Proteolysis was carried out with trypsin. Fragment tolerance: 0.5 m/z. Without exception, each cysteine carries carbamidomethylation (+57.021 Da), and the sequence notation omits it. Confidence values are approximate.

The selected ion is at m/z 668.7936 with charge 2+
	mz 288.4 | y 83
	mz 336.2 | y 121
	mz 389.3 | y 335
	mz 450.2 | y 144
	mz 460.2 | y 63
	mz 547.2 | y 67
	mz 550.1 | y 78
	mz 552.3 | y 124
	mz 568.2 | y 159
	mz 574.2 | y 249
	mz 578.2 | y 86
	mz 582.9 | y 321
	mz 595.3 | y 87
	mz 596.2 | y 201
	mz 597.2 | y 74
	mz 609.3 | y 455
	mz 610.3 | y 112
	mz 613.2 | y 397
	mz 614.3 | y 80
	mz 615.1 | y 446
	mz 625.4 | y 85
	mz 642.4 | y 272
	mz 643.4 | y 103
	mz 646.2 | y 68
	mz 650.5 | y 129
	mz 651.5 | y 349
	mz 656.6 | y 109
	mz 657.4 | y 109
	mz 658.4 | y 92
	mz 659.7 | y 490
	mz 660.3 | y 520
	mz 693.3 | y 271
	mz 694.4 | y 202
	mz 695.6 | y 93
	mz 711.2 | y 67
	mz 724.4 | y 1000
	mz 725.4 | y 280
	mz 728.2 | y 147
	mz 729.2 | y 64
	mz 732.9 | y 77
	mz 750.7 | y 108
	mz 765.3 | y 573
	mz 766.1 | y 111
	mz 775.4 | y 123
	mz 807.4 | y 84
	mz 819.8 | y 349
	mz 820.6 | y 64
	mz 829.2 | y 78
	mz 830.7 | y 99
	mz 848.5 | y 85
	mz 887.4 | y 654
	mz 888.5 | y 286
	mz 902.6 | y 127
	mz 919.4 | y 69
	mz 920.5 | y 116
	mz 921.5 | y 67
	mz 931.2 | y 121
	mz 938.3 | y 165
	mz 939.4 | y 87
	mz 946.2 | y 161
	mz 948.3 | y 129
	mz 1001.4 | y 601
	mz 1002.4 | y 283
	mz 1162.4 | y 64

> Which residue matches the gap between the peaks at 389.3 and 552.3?
Delta = 163.0; match: tyrosine (Y) (residue mass 163.1).

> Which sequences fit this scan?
{"DGYNYDGYTLR": "99%"}

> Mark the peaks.
336.2 b3, 389.3 y3, 450.2 b4, 552.3 y4, 582.9 y9^2, 596.2 b5-17, 597.2 b5-17+i, 609.3 y5, 610.3 y5+i, 613.2 b5, 614.3 b5+i, 659.7 prec-18^2, 711.2 b6-17, 724.4 y6, 725.4 y6+i, 728.2 b6, 729.2 b6+i, 887.4 y7, 888.5 y7+i, 931.2 b8-17, 948.3 b8, 1001.4 y8, 1002.4 y8+i, 1162.4 b10

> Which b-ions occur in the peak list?
b3, b4, b5, b6, b8 and b10.